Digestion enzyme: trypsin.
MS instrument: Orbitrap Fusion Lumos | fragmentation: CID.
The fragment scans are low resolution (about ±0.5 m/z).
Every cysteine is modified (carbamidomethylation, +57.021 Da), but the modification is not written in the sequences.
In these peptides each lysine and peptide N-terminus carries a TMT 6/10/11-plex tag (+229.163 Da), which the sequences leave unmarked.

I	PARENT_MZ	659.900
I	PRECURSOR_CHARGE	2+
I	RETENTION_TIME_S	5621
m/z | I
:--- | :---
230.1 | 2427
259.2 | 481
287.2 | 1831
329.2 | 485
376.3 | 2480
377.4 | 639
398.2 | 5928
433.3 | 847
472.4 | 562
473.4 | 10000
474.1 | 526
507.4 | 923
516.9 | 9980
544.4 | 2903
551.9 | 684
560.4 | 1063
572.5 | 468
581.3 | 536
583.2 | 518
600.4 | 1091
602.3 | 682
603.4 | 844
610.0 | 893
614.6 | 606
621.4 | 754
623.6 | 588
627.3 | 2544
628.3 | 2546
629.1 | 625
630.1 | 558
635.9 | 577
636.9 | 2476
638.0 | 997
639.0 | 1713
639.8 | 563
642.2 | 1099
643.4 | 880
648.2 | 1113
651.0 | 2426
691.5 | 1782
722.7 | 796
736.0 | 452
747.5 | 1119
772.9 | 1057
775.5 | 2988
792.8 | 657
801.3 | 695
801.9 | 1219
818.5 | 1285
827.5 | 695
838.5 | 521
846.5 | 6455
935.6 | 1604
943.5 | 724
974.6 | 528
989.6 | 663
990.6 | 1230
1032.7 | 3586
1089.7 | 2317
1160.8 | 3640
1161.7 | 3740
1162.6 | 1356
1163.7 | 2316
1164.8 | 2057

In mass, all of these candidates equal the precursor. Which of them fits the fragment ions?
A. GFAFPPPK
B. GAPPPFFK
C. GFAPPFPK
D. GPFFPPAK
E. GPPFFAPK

Selected: E, GPPFFAPK. Count of matched b and y ions: 7 for A, 6 for B, 8 for C, 8 for D and 13 for E.

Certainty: secure, 99%
Fragment annotation: 259.2 -> a1, 287.2 -> b1, 376.3 -> y1, 377.4 -> y1 isotope, 473.4 -> y2, 516.9 -> y7(2+), 544.4 -> y3, 600.4 -> a4, 628.3 -> b4, 629.1 -> b4 isotope, 651.0 -> precursor-H2O(2+), 691.5 -> y4, 747.5 -> a5, 775.5 -> b5, 818.5 -> a6, 838.5 -> y5, 846.5 -> b6, 935.6 -> y6, 943.5 -> b7, 1032.7 -> y7